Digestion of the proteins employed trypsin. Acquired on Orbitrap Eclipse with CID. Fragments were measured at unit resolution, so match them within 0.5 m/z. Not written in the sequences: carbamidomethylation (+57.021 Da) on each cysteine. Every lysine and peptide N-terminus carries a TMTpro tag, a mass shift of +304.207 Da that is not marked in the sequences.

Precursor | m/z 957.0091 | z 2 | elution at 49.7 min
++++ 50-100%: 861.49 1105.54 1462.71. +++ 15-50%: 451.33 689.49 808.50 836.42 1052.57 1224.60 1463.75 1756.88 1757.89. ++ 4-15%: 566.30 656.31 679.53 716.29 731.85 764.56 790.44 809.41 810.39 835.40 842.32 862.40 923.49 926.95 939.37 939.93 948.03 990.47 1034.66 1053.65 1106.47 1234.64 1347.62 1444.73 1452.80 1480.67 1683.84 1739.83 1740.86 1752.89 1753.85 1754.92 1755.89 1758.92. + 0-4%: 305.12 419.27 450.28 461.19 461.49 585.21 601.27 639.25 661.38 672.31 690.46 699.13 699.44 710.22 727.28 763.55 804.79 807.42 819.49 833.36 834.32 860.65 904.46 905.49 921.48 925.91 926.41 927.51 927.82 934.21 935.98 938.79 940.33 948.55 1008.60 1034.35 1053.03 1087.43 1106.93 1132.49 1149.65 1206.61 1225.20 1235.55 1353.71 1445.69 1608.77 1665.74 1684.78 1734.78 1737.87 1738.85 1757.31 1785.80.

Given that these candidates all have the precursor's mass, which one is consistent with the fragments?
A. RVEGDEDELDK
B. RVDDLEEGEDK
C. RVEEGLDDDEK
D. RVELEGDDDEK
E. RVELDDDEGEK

Select A (RVEGDEDELDK).

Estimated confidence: 0.99
Matched peaks: [(451.33, "y1"), (461.19, "b1"), (566.30, "y2"), (679.53, "y3"), (689.49, "b3"), (690.46, "b3+i"), (731.85, "b10^2"), (790.44, "y4-H2O"), (808.50, "y4"), (809.41, "y4+i"), (861.49, "b5"), (862.40, "b5+i"), (905.49, "y5-H2O"), (923.49, "y5"), (948.03, "prec-H2O^2"), (990.47, "b6"), (1034.66, "y6-H2O"), (1052.57, "y6"), (1105.54, "b7"), (1106.47, "b7+i"), (1224.60, "y8"), (1234.64, "b8"), (1235.55, "b8+i"), (1347.62, "b9"), (1444.73, "b10-H2O"), (1452.80, "y10"), (1462.71, "b10"), (1463.75, "b10+i")]